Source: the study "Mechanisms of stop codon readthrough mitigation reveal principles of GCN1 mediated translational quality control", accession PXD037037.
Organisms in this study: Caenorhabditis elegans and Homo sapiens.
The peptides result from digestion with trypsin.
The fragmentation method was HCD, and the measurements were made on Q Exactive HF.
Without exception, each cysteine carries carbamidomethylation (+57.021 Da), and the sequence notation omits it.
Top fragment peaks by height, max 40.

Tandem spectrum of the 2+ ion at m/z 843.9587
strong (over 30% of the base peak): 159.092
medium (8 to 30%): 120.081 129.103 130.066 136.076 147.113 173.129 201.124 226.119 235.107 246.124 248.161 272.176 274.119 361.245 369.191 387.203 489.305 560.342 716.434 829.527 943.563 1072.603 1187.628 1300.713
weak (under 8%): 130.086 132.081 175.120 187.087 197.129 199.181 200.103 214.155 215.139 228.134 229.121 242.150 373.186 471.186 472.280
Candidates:
#1 ISWLDENLGVAQLTK (confidence 99%)
Intensity explained: 75% | Protein match: BIG2 domain-containing protein (npp-12, P91495) | Protein's organism: Caenorhabditis elegans | Residues the ladder does not order: I1-S2, N7-L8, G9-V10
Labelled peaks: 159.092 -> Imm-W, 369.191 -> b3-H2O, 716.434 -> y7, 1187.628 -> y11, 560.342 -> y5, 274.119 -> internal-SW, 147.113 -> y1, 129.103 -> y1-H2O, 1300.713 -> y12, 201.124 -> b2, 248.161 -> y2, 361.245 -> y3, 943.563 -> y9, 246.124 -> internal-SW-CO, 1072.603 -> y10, 489.305 -> y4, 387.203 -> b3, 173.129 -> a2, 130.086 -> y1-NH3, 215.139 -> internal-LT, 197.129 -> internal-LT-H2O, 200.103 -> internal-AQ, 242.150 -> internal-QL, 228.134 -> internal-NL, 472.280 -> y9++, 229.121 -> internal-LD, 214.155 -> internal-QL-CO